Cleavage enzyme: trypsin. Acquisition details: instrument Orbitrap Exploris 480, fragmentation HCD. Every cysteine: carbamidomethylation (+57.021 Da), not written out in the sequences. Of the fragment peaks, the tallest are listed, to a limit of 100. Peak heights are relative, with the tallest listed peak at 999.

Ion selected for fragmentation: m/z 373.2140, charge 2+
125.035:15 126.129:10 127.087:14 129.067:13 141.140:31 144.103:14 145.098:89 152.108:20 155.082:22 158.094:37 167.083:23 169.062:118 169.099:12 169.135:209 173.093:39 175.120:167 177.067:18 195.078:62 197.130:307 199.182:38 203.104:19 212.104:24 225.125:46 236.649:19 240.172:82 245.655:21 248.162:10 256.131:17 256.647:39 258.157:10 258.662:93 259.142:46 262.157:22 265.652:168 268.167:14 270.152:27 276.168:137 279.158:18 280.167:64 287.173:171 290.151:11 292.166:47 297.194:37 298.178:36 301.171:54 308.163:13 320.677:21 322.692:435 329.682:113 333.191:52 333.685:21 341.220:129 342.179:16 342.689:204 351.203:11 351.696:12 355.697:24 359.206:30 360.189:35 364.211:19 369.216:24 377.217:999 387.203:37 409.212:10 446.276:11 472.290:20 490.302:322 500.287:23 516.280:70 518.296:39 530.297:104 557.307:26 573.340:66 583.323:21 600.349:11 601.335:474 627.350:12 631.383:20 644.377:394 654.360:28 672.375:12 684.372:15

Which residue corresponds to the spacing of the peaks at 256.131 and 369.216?
That is a gap of 113.085, so it matches leucine or isoleucine (L/I) (residue mass 113.084).

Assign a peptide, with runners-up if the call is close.
TAT(-18.01)ITTR
P(correct): 90%

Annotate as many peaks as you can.
- 145.098: a2
- 155.082: b2-H2O
- 158.094: y1-NH3
- 169.135: int T(-18.01)I-CO
- 173.093: b2
- 175.120: y1
- 197.130: int T(-18.01)I
- 203.104: int TT
- 236.649: y4-H2O++
- 245.655: y4++
- 256.131: b3
- 258.157: y2-H2O
- 259.142: y2-NH3
- 268.167: int AT(-18.01)I
- 276.168: y2
- 280.167: int T(-18.01)IT-H2O
- 287.173: y5++
- 298.178: int T(-18.01)IT
- 322.692: y6++
- 341.220: a4
- 351.203: b4-H2O
- 359.206: y3-H2O
- 360.189: y3-NH3
- 364.211: precursor-H2O++
- 369.216: b4
- 377.217: y3
- 472.290: y4-H2O
- 490.302: y4
- 573.340: y5
- 627.350: y6-NH3
- 644.377: y6

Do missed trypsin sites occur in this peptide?
Missed cleavages: none.